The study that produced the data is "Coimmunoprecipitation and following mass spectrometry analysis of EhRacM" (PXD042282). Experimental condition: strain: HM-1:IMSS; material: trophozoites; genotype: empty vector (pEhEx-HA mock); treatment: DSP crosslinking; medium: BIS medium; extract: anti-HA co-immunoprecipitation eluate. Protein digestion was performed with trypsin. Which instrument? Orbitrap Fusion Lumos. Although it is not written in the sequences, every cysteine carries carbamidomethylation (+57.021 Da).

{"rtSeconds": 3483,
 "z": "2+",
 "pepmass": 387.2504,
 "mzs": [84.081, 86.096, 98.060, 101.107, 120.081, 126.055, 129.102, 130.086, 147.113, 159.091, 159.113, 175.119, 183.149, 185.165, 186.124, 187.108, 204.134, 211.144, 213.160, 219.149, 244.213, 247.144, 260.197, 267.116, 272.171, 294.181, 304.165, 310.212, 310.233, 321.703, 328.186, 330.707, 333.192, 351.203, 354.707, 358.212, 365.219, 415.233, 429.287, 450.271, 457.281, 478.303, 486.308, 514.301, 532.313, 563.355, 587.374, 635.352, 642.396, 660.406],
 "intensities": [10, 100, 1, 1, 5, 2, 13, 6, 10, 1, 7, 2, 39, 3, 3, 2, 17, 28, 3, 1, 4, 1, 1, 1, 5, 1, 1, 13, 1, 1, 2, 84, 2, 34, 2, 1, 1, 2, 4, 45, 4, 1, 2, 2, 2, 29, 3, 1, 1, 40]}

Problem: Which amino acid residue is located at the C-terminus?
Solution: Lysine, i.e. K.

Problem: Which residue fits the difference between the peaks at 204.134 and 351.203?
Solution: A difference of 147.069 is observed; it matches phenylalanine (F), residue mass 147.068.

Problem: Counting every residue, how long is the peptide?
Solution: The peptide has 7 residues.

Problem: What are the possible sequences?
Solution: IPIVFGK (confident)

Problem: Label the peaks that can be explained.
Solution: y1 at 147.113; y2 at 204.134; y3 at 351.203; y4 at 450.271; y5 at 563.355; y6 at 660.406; y6^2 at 330.707; b2 at 211.144; y1-H2O at 129.102; y1-NH3 at 130.086; y2-H2O at 186.124; y2-NH3 at 187.108; y3-H2O at 333.192; a2 at 183.149; int. IV-CO at 185.165; int. IV at 213.160; int. VF-CO at 219.149; int. VF at 247.144; int. VFG at 304.165; int. PIV at 310.212; int. PIVF at 457.281; int. PIVFG at 514.301; K-NH3 immonium at 84.081; L/I immonium at 86.096; K immonium at 101.107; F immonium at 120.081

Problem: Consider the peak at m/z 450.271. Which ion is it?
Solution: m/z 450.271, ion y4, the last 4 residues (VFGK), charge 1+.